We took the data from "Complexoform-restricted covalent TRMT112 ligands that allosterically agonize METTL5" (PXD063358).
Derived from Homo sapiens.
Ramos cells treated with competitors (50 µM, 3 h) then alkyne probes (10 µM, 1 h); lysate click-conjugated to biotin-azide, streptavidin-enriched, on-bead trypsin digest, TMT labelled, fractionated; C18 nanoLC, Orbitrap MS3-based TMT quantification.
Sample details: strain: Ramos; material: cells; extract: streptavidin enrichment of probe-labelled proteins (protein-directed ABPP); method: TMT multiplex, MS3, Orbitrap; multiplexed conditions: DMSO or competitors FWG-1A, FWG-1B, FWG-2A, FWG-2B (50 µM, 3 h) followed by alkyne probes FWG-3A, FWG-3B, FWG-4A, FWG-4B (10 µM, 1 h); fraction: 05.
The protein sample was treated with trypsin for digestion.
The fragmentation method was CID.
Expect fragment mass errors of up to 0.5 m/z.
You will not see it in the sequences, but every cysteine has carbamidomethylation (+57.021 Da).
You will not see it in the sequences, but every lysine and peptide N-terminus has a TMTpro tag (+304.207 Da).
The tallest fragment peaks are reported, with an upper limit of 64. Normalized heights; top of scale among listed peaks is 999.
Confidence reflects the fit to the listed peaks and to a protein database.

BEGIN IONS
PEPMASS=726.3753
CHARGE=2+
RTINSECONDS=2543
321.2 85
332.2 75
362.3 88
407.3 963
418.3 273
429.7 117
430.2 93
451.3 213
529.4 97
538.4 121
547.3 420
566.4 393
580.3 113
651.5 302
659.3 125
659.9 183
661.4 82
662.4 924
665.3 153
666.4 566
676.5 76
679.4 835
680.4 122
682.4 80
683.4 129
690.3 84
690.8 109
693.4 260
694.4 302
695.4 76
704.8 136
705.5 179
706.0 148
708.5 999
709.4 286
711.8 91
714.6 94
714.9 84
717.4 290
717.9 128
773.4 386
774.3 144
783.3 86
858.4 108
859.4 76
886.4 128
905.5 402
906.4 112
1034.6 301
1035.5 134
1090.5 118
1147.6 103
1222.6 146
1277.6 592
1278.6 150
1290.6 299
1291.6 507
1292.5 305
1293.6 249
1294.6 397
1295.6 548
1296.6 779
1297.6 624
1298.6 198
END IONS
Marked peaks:
y3+ +QDR	418.3
y4+ +E	547.3
y6+ +PE	773.4
y7+ +L	886.4
y9+ +GF	1090.5
b1+ +G	362.3
b3+ +GF	566.4
b4+ +L	679.4
b6+ +PE	905.5
b7+ +E	1034.6
b9+ +QD	1277.6
y5-NH3+	659.3
b4-H2O+	661.4
a3+	538.4
a4+	651.5
prec-H2O++	717.4
b4+ isotope	680.4
y6+ isotope	774.3
b6+ isotope	906.4
b7+ isotope	1035.5
b9+ isotope	1278.6
Best match: GGFLPEEQDR
How sure: very high
Monoisotopic mass: 1450.7377 Da
Precursor mass error: -1.1 ppm
Bonds covered: 6 of 9
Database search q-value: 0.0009
Source protein: Kinesin-like protein KIF15 (KIF15, Q9NS87)
Location: 479-488
Organism: Homo sapiens
Observed mass: 1450.736 Da
Order not fixed by the main ion series: G2-F3, P5-E6, Q8-D9